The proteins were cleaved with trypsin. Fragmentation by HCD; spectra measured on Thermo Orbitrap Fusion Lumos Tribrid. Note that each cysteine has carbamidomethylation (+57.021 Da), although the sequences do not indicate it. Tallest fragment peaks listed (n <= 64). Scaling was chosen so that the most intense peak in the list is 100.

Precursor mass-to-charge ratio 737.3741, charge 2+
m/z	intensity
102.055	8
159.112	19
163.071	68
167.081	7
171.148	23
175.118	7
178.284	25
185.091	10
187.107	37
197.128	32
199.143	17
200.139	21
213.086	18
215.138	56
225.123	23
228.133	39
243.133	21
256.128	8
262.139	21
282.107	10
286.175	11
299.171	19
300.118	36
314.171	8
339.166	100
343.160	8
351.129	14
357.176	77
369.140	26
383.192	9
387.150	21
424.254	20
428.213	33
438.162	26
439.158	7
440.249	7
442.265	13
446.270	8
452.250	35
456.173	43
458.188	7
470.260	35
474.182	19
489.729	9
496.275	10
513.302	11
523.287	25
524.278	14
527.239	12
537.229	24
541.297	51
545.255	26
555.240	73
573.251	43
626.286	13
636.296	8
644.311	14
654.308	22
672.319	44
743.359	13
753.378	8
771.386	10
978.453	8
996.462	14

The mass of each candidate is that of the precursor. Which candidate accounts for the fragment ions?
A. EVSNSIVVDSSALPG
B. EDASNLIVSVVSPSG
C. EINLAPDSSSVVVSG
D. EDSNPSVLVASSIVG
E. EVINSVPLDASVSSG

C. The matched b and y ions number 1 for A, 2 for B, 7 for C, 0 for D and 1 for E.

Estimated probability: 0.99
Interpreted peaks: 102.055 [a(1)], 163.071 [y(2)], 215.138 [a(2)], 225.123 [b(2)-H2O], 243.133 [b(2)], 262.139 [y(3)], 282.107 [int(PDS-H2O)], 286.175 [int(SVV)], 299.171 [int(NLA)], 300.118 [int(PDS)], 339.166 [b(3)-H2O], 357.176 [b(3)], 387.150 [int(PDSS)], 442.265 [y(5)-H2O], 452.250 [b(4)-H2O], 470.260 [b(4)], 474.182 [int(PDSSS)], 513.302 [a(5)], 523.287 [b(5)-H2O], 541.297 [b(5)], 573.251 [int(PDSSSV)], 753.378 [b(7)], 996.462 [b(10)-H2O]